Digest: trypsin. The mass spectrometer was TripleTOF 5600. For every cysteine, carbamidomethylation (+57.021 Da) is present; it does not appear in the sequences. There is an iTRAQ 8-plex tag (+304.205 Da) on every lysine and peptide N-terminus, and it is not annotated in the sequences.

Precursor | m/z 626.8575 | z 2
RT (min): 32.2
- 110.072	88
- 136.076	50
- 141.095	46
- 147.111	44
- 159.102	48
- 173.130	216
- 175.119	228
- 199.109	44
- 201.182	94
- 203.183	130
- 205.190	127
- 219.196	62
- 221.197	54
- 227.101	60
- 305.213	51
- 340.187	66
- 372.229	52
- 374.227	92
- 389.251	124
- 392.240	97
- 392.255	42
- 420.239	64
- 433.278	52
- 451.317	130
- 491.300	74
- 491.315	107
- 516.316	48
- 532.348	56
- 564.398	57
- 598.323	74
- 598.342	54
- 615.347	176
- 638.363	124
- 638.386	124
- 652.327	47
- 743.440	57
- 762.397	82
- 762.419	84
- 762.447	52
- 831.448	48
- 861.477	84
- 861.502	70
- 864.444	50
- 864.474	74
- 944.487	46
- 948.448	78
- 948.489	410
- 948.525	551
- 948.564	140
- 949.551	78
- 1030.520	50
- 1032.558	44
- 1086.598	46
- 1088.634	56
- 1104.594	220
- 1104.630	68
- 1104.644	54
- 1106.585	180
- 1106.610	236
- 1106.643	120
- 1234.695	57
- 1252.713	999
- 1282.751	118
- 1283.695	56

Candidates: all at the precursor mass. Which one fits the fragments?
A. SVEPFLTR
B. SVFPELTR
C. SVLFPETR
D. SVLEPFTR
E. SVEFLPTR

B

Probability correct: 0.99
Annotated peaks:
mz,ion
175.12,y1
305.21,whole tag
372.23,y3-NH3
389.25,y3
392.24,b1
491.32,b2
598.32,y5-NH3
615.35,y5
638.39,b3
762.42,y6
861.48,y7
864.47,b5
1252.71,prec